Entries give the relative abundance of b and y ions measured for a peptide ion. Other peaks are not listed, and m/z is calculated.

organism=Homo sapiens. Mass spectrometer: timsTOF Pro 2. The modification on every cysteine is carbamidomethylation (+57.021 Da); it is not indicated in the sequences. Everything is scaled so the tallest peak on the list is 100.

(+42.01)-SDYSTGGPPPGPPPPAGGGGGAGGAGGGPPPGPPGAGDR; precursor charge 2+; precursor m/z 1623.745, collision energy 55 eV
290.1459 100 y2
347.1674 92 y3
475.2260 44 y5
572.2787 32 y6
653.2413 62 b6
669.3315 68 y7
710.2628 31 b7
807.3156 60 b8
823.4057 48 y9
920.4584 56 y10
1017.5112 80 y11
1058.4425 52 b11
1074.5327 71 y12
1155.4952 86 b12
1188.5756 66 y14
1252.5481 46 b13
1259.6127 27 y15
1373.6556 42 y17
1501.7142 39 y19
1574.7122 34 b17

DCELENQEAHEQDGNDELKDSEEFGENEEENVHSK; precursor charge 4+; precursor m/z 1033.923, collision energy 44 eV
276.0649 39 b2
371.2037 64 y3
405.1075 46 b3
518.1915 53 b4
543.2465 100 y9²⁺
713.3577 13 y6
842.4003 38 y7
942.8505 6 b16²⁺
1018.3782 35 b8
1060.4744 78 y18²⁺
1085.4858 65 y9
1358.0333 42 b23²⁺

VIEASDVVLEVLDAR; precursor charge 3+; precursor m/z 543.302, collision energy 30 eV
361.1830 75 y3
408.2347 100 y7²⁺
474.2671 63 y4
573.3355 78 y5
615.2985 69 b6
702.3781 35 y6
714.3668 51 b7
813.4352 42 b8
815.4622 7 y7
914.5306 56 y8

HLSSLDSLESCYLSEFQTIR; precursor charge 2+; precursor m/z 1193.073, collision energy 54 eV
288.2030 63 y2
389.2507 100 y3
538.2984 50 b5
653.3253 45 b6
880.4523 42 y7
982.4840 45 b9
993.5364 48 y8
1069.5160 86 b10
1156.5997 23 y9
1392.6100 27 b12